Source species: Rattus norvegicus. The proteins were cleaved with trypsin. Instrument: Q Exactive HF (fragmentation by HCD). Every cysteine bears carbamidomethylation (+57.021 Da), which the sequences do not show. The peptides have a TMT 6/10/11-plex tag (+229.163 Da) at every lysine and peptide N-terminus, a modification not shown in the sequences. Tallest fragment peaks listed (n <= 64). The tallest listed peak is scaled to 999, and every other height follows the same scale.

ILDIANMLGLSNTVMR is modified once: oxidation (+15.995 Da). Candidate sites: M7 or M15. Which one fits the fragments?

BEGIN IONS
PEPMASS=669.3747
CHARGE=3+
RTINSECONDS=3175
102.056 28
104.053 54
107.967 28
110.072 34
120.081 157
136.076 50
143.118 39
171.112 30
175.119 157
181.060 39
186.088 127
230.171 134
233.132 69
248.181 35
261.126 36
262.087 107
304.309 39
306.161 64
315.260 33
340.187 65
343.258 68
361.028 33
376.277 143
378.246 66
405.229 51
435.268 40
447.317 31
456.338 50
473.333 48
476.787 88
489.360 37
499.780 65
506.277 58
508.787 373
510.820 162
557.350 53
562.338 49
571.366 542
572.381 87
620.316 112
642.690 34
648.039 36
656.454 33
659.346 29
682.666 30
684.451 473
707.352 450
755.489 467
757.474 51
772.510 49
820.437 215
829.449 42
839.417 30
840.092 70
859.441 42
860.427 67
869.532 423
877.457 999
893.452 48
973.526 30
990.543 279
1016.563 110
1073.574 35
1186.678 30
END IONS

Position of the modification: M7. Written out: ILDIANM[+15.9949]LGLSNTVMR. Ion evidence (y6 at 707.352, y8 at 877.457 and y9 at 990.543) fits M7, not M15.

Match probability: 99%
Peak annotations: 104.053 = imm. M | 143.118 = int. LG-CO | 171.112 = int. LG | 175.119 = y1 | 186.088 = int. AN | 230.171 = whole tag | 233.132 = int. M[+15.9949]L-CO | 261.126 = int. M[+15.9949]L | 262.087 = int. NM[+15.9949] | 306.161 = y2 | 315.260 = a1 | 343.258 = b1 | 405.229 = y3 | 456.338 = b2 | 506.277 = y4 | 571.366 = b3 | 620.316 = y5 | 648.039 = p-CH4SO 3+ | 656.454 = a4 | 684.451 = b4 | 707.352 = y6 | 755.489 = b5 | 820.437 = y7 | 859.441 = y8-H2O | 860.427 = y8-NH3 | 869.532 = b6 | 877.457 = y8 | 990.543 = y9 | 1016.563 = b7 | 1073.574 = y10-CH4SO | 1186.678 = b9